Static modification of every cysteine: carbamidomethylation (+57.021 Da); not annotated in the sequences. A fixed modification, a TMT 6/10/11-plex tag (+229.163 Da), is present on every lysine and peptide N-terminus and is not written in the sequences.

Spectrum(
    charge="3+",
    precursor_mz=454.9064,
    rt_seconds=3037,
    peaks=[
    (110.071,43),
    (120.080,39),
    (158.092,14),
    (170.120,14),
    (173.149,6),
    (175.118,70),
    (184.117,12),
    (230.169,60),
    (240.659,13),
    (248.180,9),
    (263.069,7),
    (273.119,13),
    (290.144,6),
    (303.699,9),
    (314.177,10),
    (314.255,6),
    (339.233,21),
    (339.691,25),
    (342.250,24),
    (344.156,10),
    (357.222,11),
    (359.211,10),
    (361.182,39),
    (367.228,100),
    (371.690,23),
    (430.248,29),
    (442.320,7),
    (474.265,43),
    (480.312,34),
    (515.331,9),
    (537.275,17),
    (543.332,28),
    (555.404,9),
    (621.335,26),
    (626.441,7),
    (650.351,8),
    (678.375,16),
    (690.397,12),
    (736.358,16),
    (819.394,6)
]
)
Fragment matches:
imm(H) 110.071
imm(F) 120.080
y1-NH3 158.092
y1 175.118
b1^2 184.117
whole tag 230.169
b2^2 240.659
int M[Oxidation]D 263.069
y2-NH3 273.119
y2 290.144
b3^2 314.177
a1 339.233
y3-NH3 344.156
y3 361.182
b1 367.228
b4^2 371.690
y4 474.265
b2 480.312
y5 621.335
b4-CH4SO 678.375
y6 736.358
y7-CH4SO 819.394
Proposed sequence: HLM[Oxidation]DFLADR
Posterior probability: 0.99
Mods: oxidation on M3
Molecular formula: C57[13C]4H96N15[15N]O17S
Calculated monoisotopic mass: 1361.6965 Da
Mass error: +0.7 ppm
Intensity explained: 72%
Bond coverage: 8 of 8

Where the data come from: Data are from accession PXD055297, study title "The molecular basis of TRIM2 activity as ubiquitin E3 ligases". Species in the dataset: Homo sapiens and Mus musculus. Conditions of this sample: method: TMT isobaric labelling, high pH reversed-phase fractionation, nanoLC-MS/MS DDA; fraction: fraction 3. Digested with trypsin. Acquired with HCD fragmentation.